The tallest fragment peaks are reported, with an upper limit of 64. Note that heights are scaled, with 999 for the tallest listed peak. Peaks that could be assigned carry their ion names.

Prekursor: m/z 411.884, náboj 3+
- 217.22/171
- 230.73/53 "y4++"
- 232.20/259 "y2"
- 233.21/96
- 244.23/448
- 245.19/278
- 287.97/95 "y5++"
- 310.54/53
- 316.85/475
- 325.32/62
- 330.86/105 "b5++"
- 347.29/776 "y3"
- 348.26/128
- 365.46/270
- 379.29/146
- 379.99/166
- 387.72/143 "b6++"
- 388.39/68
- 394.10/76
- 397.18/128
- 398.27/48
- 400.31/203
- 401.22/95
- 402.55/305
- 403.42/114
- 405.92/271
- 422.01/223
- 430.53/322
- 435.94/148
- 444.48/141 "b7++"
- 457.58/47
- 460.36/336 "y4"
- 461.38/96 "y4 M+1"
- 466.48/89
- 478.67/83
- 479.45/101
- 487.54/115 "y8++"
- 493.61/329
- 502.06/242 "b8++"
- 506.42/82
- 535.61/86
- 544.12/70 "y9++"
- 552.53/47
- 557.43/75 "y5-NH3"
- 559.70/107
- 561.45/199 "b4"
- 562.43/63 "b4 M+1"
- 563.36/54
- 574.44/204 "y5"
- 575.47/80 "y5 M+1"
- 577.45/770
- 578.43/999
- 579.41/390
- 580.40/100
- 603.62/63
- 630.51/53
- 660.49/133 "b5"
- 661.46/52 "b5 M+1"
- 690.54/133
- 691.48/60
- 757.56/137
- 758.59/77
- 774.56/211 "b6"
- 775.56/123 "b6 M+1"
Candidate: FIHYVNLDGR, 99%
Elemental formula: C57H84N16O15
Monoisotopic mass: 1232.6302 Da
Share of listed intensity explained: 31%
Bonds covered: 7 of 9
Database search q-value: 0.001
Measured neutral mass: 1232.630 Da
Residues the ladder does not order: H3-Y4, G9-R10

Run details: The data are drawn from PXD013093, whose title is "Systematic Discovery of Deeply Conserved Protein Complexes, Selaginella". The sample derives from Selaginella moellendorffii. The sample: run type: fraction series; material: green tissue; extract: native protein extract, size exclusion chromatography; fraction: SEC fraction 20. Digestion enzyme: trypsin. Run on Orbitrap Fusion Lumos. Fragment tolerance: 0.5 m/z.